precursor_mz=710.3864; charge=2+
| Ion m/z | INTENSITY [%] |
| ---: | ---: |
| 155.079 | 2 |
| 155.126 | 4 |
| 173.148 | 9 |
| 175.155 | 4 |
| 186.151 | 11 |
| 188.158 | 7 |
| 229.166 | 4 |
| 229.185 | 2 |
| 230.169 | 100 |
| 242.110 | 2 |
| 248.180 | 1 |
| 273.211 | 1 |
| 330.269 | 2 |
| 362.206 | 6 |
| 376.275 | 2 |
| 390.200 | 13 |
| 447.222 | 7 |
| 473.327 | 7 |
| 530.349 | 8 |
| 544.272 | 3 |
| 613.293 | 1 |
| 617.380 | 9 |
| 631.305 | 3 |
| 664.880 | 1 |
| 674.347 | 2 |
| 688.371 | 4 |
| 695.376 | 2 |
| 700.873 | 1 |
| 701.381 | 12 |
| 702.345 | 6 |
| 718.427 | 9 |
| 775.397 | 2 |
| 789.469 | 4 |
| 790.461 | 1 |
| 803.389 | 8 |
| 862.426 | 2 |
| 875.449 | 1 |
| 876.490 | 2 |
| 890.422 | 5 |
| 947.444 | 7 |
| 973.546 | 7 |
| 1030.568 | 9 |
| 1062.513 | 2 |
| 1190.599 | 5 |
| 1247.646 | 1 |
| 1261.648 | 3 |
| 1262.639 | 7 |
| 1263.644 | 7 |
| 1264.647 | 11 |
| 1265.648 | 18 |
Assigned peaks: y1 376.275, y2 473.327, y3 530.349, y4 617.380, y5 718.427, y6 789.469, y7 876.490, y8 973.546, y9 1030.568, b1 390.200, b2 447.222, b3 544.272, b4 631.305, b5 702.345, b6 803.389, b7 890.422, b8 947.444, b4-H2O 613.293, a1 362.206, a5 674.347, a6 775.397, a7 862.426, prec-H2O^2+ 701.381, GPS internal 242.110, cleaved tag 230.169
Assignment: [TMT6plex]-C[Carbamidomethyl]GPSATSGPK[TMT6plex]
Estimated confidence: near certain
Modifications: a TMT 6/10/11-plex tag on the N-terminus, carbamidomethylation on C1 and a TMT 6/10/11-plex tag on K10; Precursor mass error: -0.8 ppm; Cleavages seen: 9 of 9; Order not fixed by the main ion series: none

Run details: The sample: organism: Haematococcus pluvialis; material: extracellular vesicles from culture medium; treatment: high light (350 µmol/m2/s) and sodium acetate (45 mM) stress; extract: exosome protein extraction kit, tryptic peptides; method: TMT labelling, HPLC fractionation, LC-MS/MS. Digest: trypsin.